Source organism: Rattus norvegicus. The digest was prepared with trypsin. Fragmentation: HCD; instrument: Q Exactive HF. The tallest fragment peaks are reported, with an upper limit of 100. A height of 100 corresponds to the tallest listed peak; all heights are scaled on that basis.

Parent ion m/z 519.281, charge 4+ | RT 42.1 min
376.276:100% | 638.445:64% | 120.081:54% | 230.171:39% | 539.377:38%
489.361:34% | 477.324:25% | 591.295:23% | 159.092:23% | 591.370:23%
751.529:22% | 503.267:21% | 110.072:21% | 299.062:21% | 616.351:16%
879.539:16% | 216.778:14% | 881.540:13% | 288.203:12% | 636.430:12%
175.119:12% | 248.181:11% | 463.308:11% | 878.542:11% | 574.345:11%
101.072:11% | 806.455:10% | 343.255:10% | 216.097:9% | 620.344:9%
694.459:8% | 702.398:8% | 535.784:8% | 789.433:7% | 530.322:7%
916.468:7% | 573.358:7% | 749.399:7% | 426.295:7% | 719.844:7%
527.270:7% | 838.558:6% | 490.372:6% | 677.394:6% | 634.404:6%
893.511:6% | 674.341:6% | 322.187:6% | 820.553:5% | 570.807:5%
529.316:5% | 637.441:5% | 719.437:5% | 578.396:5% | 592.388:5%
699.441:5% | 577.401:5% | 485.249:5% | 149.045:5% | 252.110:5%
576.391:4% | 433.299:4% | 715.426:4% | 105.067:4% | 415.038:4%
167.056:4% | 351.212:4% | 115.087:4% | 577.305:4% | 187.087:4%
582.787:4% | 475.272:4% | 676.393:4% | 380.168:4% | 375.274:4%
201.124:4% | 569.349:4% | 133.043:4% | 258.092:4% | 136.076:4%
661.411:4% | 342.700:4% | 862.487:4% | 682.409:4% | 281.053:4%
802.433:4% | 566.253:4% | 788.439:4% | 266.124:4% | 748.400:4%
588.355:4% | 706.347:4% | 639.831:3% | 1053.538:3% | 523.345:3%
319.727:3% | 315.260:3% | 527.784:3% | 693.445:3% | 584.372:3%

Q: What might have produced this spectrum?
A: {"(tmt)-EGSIWNHQPC(cam)FLK(tmt)": "confident, 99%"}

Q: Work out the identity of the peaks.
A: [(376.276, "y1"), (120.081, "Imm-F"), (230.171, "intact tag"), (489.361, "y2"), (591.295, "b8++"), (159.092, "Imm-W"), (503.267, "b3"), (110.072, "Imm-H"), (616.351, "b4"), (636.430, "y3"), (101.072, "Imm-Q"), (916.468, "b6"), (719.844, "b10++"), (527.270, "b7++"), (893.511, "y5"), (485.249, "b3-H2O"), (582.787, "b8-NH3++"), (475.272, "a3"), (380.168, "int(NHQ)"), (133.043, "Imm-C(cam)"), (802.433, "b5"), (588.355, "a4"), (639.831, "b9++"), (1053.538, "b7")]

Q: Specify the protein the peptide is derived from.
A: Lman2 protein (Lman2, B0BNG3), residues 100 to 112.

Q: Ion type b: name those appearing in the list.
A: b3, b4, b5, b6, b7, b8, b9 and b10.